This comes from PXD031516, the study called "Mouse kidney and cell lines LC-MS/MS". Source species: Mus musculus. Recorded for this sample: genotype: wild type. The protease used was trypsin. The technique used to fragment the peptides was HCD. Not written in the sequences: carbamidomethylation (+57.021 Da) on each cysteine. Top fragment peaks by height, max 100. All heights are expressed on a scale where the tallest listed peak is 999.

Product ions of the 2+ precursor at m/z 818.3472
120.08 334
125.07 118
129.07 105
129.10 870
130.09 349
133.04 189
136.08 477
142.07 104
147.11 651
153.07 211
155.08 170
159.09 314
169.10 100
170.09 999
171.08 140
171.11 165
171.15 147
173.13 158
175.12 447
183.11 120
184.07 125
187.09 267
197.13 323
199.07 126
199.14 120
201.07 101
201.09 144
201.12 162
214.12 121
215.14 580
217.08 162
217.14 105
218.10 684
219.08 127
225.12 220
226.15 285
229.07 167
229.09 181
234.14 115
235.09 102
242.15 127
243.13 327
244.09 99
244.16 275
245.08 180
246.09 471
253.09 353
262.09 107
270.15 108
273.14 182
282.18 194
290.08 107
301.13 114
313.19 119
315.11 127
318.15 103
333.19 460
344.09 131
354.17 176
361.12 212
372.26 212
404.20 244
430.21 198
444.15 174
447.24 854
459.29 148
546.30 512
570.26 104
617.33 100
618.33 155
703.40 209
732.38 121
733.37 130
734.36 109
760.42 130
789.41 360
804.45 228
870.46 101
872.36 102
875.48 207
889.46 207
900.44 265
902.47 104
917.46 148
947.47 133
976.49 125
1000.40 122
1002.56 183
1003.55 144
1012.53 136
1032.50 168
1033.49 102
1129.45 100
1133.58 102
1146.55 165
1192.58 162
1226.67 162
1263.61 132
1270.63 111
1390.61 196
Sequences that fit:
#1 NMDENDQGWVNWK 99%
Mods: none
Formula: C70H98N20O24S
Explained intensity: 33%
Cleavages seen: 10 of 12
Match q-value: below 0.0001
Species: Mus musculus
Observed mass: 1634.680 Da
Interpreted peaks: 129.10 -> y1-18; 130.09 -> y1-17; 147.11 -> y1; 159.09 -> immonium W; 218.10 -> a2; 229.07 -> b2-17; 246.09 -> b2; 333.19 -> y2; 344.09 -> b3-17; 361.12 -> b3; 430.21 -> y3-17; 447.24 -> y3; 546.30 -> y4; 732.38 -> y5; 789.41 -> y6; 900.44 -> y7-17; 917.46 -> y7; 1032.50 -> y8; 1390.61 -> y11